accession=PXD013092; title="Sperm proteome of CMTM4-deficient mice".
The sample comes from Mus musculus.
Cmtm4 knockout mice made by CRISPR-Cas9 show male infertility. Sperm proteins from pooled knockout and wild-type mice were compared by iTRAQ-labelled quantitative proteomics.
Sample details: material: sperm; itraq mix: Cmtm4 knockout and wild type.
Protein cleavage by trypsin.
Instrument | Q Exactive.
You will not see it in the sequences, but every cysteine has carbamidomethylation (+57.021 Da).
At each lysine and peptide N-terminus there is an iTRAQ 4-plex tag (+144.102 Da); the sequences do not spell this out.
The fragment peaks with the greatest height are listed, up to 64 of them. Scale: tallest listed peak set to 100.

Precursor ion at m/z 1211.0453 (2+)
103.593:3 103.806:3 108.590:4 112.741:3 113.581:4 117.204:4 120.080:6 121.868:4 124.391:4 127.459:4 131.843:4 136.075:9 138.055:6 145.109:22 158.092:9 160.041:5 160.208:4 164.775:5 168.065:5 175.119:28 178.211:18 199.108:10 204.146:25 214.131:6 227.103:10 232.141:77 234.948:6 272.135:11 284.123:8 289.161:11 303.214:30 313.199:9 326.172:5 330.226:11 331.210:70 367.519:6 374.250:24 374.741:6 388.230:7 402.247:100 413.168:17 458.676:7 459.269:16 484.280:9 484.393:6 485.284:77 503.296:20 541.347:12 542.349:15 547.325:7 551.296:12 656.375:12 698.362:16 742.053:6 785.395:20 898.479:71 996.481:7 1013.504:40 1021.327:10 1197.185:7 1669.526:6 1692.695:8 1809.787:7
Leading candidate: SVATPEGECSMDDLSFYVNR
Conf.: confident
Close rivals: none close
PTMs: only the fixed ones
Theoretical neutral mass: 2420.0746 Da
Precursor mass error: +0.6 ppm
Explained intensity: 76%
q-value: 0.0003
Protein: A-kinase anchor protein 4 (Akap4, Q60662)
Location: 204-223
Order not fixed by the main ion series: P5-E6, G7-D12
Interpreted peaks: {"175.119": "y1", "289.161": "y2", "388.230": "y3", "551.296": "y4", "698.362": "y5", "785.395": "y6", "898.479": "y7", "1013.504": "y8", "1692.695": "y14", "232.141": "b1", "331.210": "b2", "402.247": "b3", "503.296": "b4", "158.092": "y1-NH3", "272.135": "y2-NH3", "996.481": "y8-NH3", "313.199": "b2-H2O", "485.284": "b4-H2O", "204.146": "a1", "303.214": "a2", "374.250": "a3", "199.108": "int TP", "227.103": "int PE", "284.123": "int PEG", "413.168": "int PEGE", "120.080": "F immonium", "136.075": "Y immonium", "145.109": "whole tag"}